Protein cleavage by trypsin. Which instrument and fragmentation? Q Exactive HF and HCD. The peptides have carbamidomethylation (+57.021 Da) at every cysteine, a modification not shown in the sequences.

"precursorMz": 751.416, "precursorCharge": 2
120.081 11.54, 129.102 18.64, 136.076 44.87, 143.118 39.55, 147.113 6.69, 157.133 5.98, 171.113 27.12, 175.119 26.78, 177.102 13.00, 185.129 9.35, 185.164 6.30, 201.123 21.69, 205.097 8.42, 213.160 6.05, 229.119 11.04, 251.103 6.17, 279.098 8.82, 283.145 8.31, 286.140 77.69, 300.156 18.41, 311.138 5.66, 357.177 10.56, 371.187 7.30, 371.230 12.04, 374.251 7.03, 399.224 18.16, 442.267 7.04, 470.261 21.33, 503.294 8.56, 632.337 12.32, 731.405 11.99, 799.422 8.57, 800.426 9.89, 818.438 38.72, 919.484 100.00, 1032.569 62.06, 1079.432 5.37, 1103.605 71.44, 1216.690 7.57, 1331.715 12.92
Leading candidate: AVDIAITSVEEAKR
Conf.: firm
Other contenders: n/a
Intensity explained: 78%
Neutral mass: 1500.817 Da
Peak identities: 143.118: a2 | 157.133: internal-IA-28 | 171.113: b2 | 175.119: y1 | 185.129: internal-IA | 201.123: internal-DI-28 | 229.119: internal-DI | 286.140: b3 | 300.156: internal-DIA | 371.230: a4 | 374.251: y3 | 399.224: b4 | 442.267: a5 | 470.261: b5 | 503.294: y4 | 632.337: y5 | 731.405: y6 | 800.426: y7-18 | 818.438: y7 | 919.484: y8 | 1032.569: y9 | 1103.605: y10 | 1216.690: y11 | 1331.715: y12